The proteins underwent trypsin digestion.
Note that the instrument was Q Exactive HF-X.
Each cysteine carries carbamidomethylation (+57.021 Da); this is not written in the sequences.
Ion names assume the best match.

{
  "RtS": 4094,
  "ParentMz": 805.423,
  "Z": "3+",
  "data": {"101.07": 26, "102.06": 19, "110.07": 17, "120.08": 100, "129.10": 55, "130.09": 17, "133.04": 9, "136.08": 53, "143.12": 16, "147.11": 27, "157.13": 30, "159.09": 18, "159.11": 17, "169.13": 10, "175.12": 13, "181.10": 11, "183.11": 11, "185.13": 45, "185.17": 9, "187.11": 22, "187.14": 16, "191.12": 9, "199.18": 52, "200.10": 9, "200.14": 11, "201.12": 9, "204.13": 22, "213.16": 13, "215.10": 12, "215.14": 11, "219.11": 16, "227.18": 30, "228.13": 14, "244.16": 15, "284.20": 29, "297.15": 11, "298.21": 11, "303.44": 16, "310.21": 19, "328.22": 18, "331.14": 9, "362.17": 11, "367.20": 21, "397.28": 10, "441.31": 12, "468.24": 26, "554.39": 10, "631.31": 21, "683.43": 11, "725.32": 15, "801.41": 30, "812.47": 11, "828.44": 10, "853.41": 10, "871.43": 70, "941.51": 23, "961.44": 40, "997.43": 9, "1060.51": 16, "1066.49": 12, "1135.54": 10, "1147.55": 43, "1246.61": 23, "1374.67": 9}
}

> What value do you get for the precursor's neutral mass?
Taking the proton mass 1.00728 off the m/z and then multiplying by 3 gives 2413.247 Da.

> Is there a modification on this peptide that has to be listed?
No, none to report.

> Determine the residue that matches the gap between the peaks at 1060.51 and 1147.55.
A difference of 87.04 is observed; it matches serine (S), residue mass 87.03.

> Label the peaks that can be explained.
147.11 y1 +K | 204.13 y2 +G | 367.20 y3 +Y | 468.24 y4 +T | 631.31 y5 +Y | 801.41 y7 +GL | 961.44 y8 +C | 1060.51 y9 +V | 1147.55 y10 +S | 1246.61 y11 +V | 1374.67 y12 +Q | 227.18 b2 +II | 328.22 b3 +T | 441.31 b4 +I | 554.39 b5 +L | 683.43 b6 +E | 812.47 b7 +E | 941.51 b8 +E | 129.10 y1-H2O | 130.09 y1-NH3 | 187.11 y2-NH3 | 310.21 b3-H2O | 199.18 a2 | 187.14 internal-IT-CO | 200.14 internal-VQ-CO | 215.14 internal-IT | 228.13 internal-VQ | 331.14 internal-CGL | 101.07 Imm-Q | 102.06 Imm-E | 133.04 Imm-C(cam) | 136.08 Imm-Y

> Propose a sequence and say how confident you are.
IITILEEEVQVSVCGLYTYGK [99%]